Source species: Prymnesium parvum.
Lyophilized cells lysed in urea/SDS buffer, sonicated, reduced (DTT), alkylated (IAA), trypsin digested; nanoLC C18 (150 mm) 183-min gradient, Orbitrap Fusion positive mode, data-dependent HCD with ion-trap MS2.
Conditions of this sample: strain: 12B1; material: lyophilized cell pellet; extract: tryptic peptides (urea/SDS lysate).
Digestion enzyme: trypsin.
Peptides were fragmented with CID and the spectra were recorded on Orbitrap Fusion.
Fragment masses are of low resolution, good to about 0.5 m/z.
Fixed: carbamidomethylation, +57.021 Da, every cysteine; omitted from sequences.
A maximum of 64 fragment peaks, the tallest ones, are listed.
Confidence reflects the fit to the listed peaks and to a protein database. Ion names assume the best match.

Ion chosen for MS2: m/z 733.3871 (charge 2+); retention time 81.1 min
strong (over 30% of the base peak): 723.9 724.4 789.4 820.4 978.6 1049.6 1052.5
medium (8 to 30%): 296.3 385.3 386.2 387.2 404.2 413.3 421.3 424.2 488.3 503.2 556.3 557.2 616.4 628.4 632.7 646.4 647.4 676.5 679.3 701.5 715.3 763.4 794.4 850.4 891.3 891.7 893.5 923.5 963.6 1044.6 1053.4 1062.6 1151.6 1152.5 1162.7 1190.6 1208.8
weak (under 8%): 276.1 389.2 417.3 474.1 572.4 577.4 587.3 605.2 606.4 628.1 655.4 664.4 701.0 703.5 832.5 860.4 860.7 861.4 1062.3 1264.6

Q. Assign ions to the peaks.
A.
| m/z | ion |
|---|---|
| 404.2 | y3 +QEK |
| 503.2 | y4 +V |
| 616.4 | y5 +L |
| 763.4 | y6 +F |
| 820.4 | y7 +G |
| 891.7 | y8 +A |
| 978.6 | y9 +S |
| 1049.6 | y10 +A |
| 1162.7 | y11 +L |
| 655.4 | y12^2 +M[Oxidation] |
| 417.3 | b4 |
| 488.3 | b5 +A |
| 646.4 | b7 +SA |
| 703.5 | b8 +G |
| 850.4 | b9 +F |
| 963.6 | b10 +L |
| 1062.6 | b11 +V |
| 1190.6 | b12 +Q |
| 386.2 | y3-H2O |
| 557.2 | b6-H2O |
| 628.4 | b7-H2O |
| 832.5 | b9-H2O |
| 1044.6 | b11-H2O |
| 389.2 | a4 |
| 723.9 | p-H2O^2 |
| 647.4 | b7 M+1 |

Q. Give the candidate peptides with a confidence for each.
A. VGM[Oxidation]LASAGFLVQEK (confident)

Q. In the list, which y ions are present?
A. y3, y4, y5, y6, y7, y8, y9, y10, y11 and y12.

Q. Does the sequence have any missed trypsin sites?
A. None.